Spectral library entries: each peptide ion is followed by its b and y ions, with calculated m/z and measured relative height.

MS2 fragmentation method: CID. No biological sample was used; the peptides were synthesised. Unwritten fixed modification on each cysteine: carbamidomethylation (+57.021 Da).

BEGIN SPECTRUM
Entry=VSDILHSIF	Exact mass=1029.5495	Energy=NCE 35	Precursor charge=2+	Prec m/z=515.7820
         m/z         Int.   annotation
======================================
      166.09          370         y(1)
      187.11           70         b(2)
      302.13           50         b(3)
      366.20           20         y(3)
      376.70           20      b(7)^2+
      415.22           70         b(4)
      422.73           20      y(7)^2+
      433.24          390      b(8)^2+
      466.25           10      y(8)^2+
      503.26          100         y(4)
      528.30           30         b(5)
      616.35          140         y(5)
      665.36           80         b(6)
      729.43           70         y(6)
      752.39           50         b(7)
      844.46          240         y(7)
      865.48          999         b(8)
      931.49           80         y(8)
END SPECTRUM

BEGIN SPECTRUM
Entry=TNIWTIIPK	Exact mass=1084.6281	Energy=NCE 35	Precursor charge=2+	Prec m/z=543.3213
         m/z         Int.   annotation
======================================
      216.10          440         b(2)
      244.17          549         y(2)
      329.18          280         b(3)
      357.25          220         y(3)
      435.78          120      y(7)^2+
      470.33          160         y(4)
      492.80           30      y(8)^2+
      515.26          250         b(4)
      571.38          360         y(5)
      616.31           40         b(5)
      729.39          140         b(6)
      757.46          999         y(6)
      842.48          430         b(7)
      870.54          629         y(7)
      939.53           40         b(8)
END SPECTRUM

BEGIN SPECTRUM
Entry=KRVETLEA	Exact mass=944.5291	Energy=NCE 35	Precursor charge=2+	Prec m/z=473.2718
         m/z         Int.   annotation
======================================
      219.10           50         y(2)
      285.20           30         b(2)
      307.68           10      b(5)^2+
      332.18           30         y(3)
      364.23          100      b(6)^2+
      384.27           10         b(3)
      428.75          999      b(7)^2+
      433.23           30         y(4)
      513.31           90         b(4)
      614.36           50         b(5)
      727.45          350         b(6)
      817.44           20         y(7)
      856.49           30         b(7)
END SPECTRUM

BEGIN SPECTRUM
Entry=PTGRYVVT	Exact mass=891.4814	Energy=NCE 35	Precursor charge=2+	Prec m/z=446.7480
         m/z         Int.   annotation
======================================
      199.11           50         b(2)
      219.13           70         y(2)
      288.15           20      b(5)^2+
      337.68          350      b(6)^2+
      387.22          999      b(7)^2+
      412.23           30         b(4)
      575.29           50         b(5)
      674.36          320         b(6)
      694.39          140         y(6)
      773.43          290         b(7)
      795.44           80         y(7)
END SPECTRUM

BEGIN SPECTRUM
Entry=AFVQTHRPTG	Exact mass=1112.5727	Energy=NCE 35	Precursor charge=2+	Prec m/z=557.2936
         m/z         Int.   annotation
======================================
      177.09           20         y(2)
      219.11          340         b(2)
      274.14          350         y(3)
      318.18          130         b(3)
      334.68           80      y(6)^2+
      398.71          140      y(7)^2+
      420.73           90      b(7)^2+
      430.24          659         y(4)
      446.24           60         b(4)
      448.24          999      y(8)^2+
      469.25           50      b(8)^2+
      519.78          470      b(9)^2+
      521.78          430      y(9)^2+
      567.30          460         y(5)
      668.35          869         y(6)
      684.35          200         b(6)
      796.41          709         y(7)
      840.45          679         b(7)
      895.47          250         y(8)
END SPECTRUM

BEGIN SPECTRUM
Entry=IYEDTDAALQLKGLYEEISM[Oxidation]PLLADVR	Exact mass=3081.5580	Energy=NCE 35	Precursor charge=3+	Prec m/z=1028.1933
         m/z         Int.   annotation
======================================
      389.21           40         y(3)
      460.25           90         y(4)
      509.27           20      y(9)^2+
      521.22           20         b(4)
      565.82           10     y(10)^2+
      573.34           60         y(5)
      622.27           20         b(5)
      686.42           30         y(6)
      694.86           20     y(12)^2+
      709.86           20     b(13)^2+
      737.30           20         b(6)
      766.40           40     b(14)^2+
      776.39           20     y(13)^2+
      783.47          999         y(7)
      808.34           40         b(7)
      832.93           70     y(14)^2+
      847.94           30     b(15)^2+
      861.44           30     y(15)^2+
      879.37           60         b(8)
      912.46           70     b(16)^2+
      925.49           70     y(16)^2+
      930.51          250         y(8)
      976.98          240     b(17)^2+
      982.03           70     y(17)^2+
      992.46           70         b(9)
     1017.54          480         y(9)
     1033.52           10     b(18)^2+
     1046.06           30     y(18)^2+
     1077.04           50     b(19)^2+
     1102.60           80     y(19)^2+
     1120.52           50        b(10)
     1130.62          110        y(10)
     1138.12           40     y(20)^2+
     1150.55          320     b(20)^2+
     1173.64           90     y(21)^2+
     1231.15           50     y(22)^2+
     1233.60           30        b(11)
     1255.62           70     b(22)^2+
     1259.67           80        y(11)
     1281.68           40     y(23)^2+
     1312.16          150     b(23)^2+
     1339.19           40     y(24)^2+
     1347.68           70     b(24)^2+
     1361.69           30        b(12)
     1388.71           50        y(12)
     1405.20          140     b(25)^2+
     1418.72           20        b(13)
     1454.73           30     b(26)^2+
     1531.80           40        b(14)
     1551.77           20        y(13)
     1694.86           20        b(15)
     1952.95           10        b(17)
END SPECTRUM

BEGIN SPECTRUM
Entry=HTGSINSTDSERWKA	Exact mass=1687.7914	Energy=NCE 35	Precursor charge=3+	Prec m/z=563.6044
         m/z         Int.   annotation
======================================
      218.15           39         y(2)
      239.11          131         b(2)
      280.67          131      y(4)^2+
      296.14           13         b(3)
      305.65           13      b(6)^2+
      345.19           26      y(5)^2+
      349.17           39      b(7)^2+
      383.17           39         b(4)
      388.71          486      y(6)^2+
      399.69           26      b(8)^2+
      404.23           53         y(3)
      446.22          105      y(7)^2+
      457.20           26      b(9)^2+
      496.25          237         b(5)
      500.72          131     b(10)^2+
      540.26          565      y(9)^2+
      597.28           92     y(10)^2+
      610.29          145         b(6)
      643.29          145     b(12)^2+
      653.82           26     y(11)^2+
      689.37           92         y(5)
      697.33          105         b(7)
      725.85          828     y(13)^2+
      736.33          197     b(13)^2+
      776.40          999         y(6)
      798.37           26         b(8)
      800.38          223     b(14)^2+
      891.43          223         y(7)
      913.40           92         b(9)
      992.48           53         y(8)
     1079.51           26         y(9)
     1129.48           26        b(11)
END SPECTRUM

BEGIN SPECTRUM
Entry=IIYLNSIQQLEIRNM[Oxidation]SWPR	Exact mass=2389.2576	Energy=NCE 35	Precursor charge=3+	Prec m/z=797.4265
         m/z         Int.   annotation
======================================
      227.18           10         b(2)
      272.17           20         y(2)
      390.24           70         b(3)
      458.25           10         y(3)
      481.73           30      y(7)^2+
      503.32           30         b(4)
      538.28           20      y(8)^2+
      545.28           20         y(4)
      602.80           30      y(9)^2+
      617.37           30         b(5)
      659.34           30     y(10)^2+
      692.32           20         y(5)
      704.40           40         b(6)
      723.37           40     y(11)^2+
      787.40           90     y(12)^2+
      843.94           40     y(13)^2+
      887.46          170     y(14)^2+
      923.50           30     b(15)^2+
      944.48          390     y(15)^2+
      945.54          110         b(8)
      967.01           20     b(16)^2+
     1001.02          190     y(16)^2+
     1060.05           40     b(17)^2+
     1073.60           90         b(9)
     1075.55           10         y(8)
     1082.55          999     y(17)^2+
     1139.09           20     y(18)^2+
     1186.68           10        b(10)
     1428.81           10        b(12)
END SPECTRUM

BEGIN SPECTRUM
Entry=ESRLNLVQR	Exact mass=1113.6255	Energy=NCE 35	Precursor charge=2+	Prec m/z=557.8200
         m/z         Int.   annotation
======================================
      175.12           50         y(1)
      303.18           40         y(2)
      373.18           30         b(3)
      402.25           60         y(3)
      449.78           30      y(7)^2+
      493.30          999      y(8)^2+
      515.33           50         y(4)
      600.31           10         b(5)
      629.37           80         y(5)
      713.39           40         b(6)
      742.46          100         y(6)
      812.46           90         b(7)
      940.52           90         b(8)
END SPECTRUM

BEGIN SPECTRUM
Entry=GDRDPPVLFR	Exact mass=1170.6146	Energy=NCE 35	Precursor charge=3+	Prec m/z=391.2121
         m/z         Int.   annotation
======================================
      175.12           20         y(1)
      218.14          110      y(3)^2+
      222.60           20      b(4)^2+
      271.12          150      b(5)^2+
      316.20          100      y(5)^2+
      319.65          669      b(6)^2+
      322.19          280         y(2)
      329.16           10         b(3)
      364.73          270      y(6)^2+
      369.18          649      b(7)^2+
      425.72          140      b(8)^2+
      435.27          999         y(3)
      444.18          200         b(4)
      499.26           10      b(9)^2+
      500.29           20      y(8)^2+
      534.34          300         y(4)
      541.24           90         b(5)
      557.80           10      y(9)^2+
      631.39           80         y(5)
      728.45           10         y(6)
      737.36           70         b(7)
END SPECTRUM

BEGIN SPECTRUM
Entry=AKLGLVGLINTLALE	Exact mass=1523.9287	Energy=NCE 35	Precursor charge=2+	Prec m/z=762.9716
         m/z         Int.   annotation
======================================
      261.14          280         y(2)
      313.22           20         b(3)
      332.18          110         y(3)
      445.27           70         y(4)
      483.33          120         b(5)
      540.84           80     b(11)^2+
      546.31          130         y(5)
      582.40          390         b(6)
      597.38          110     b(12)^2+
      632.90          519     b(13)^2+
      639.42           70         b(7)
      660.36          170         y(6)
      689.45          999     b(14)^2+
      727.45           10     y(14)^2+
      752.50          250         b(8)
      773.44          110         y(7)
      865.59          410         b(9)
      886.52           20         y(8)
      943.55          180         y(9)
      979.63          160        b(10)
     1042.61          130        y(10)
     1080.68          110        b(11)
     1155.70           10        y(11)
     1193.76          500        b(12)
     1212.72           30        y(12)
     1264.80          869        b(13)
     1325.80           90        y(13)
     1377.88           50        b(14)
END SPECTRUM

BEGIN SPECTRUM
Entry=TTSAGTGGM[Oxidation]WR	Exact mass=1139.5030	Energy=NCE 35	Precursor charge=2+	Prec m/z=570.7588
         m/z         Int.   annotation
======================================
      175.12           61         y(1)
      203.10          182         b(2)
      290.13           30         b(3)
      361.17          242         b(4)
      362.17           61      y(6)^2+
      390.68           30      y(7)^2+
      418.19           61         b(5)
      469.71          818      y(9)^2+
      508.23           91         y(3)
      519.24          121         b(6)
      520.23          121     y(10)^2+
      565.26          151         y(4)
      622.28          848         y(5)
      723.32          333         y(6)
      780.32          999         b(9)
      851.38          303         y(8)
      938.41          696         y(9)
      966.40           91        b(10)
END SPECTRUM

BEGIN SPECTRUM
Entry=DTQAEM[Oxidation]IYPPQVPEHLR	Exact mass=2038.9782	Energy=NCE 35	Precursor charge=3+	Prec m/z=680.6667
         m/z         Int.   annotation
======================================
      217.08           10         b(2)
      326.18           50      y(5)^2+
      345.14           20         b(3)
      375.72           20      y(6)^2+
      416.18           60         b(4)
      425.26           10         y(3)
      488.27           40      y(8)^2+
      536.80          999      y(9)^2+
      545.22           50         b(5)
      554.30           10         y(4)
      618.33          420     y(10)^2+
      651.36          100         y(5)
      674.87           10     y(11)^2+
      692.26           20         b(6)
      748.39          220     y(12)^2+
      750.43           20         y(6)
      805.34          120         b(7)
      812.91          300     y(13)^2+
      848.43          380     y(14)^2+
      912.46          150     y(15)^2+
      933.44           20     b(16)^2+
      968.40          180         b(8)
      975.54           30         y(8)
     1072.59           40         y(9)
     1389.64           10        b(12)
END SPECTRUM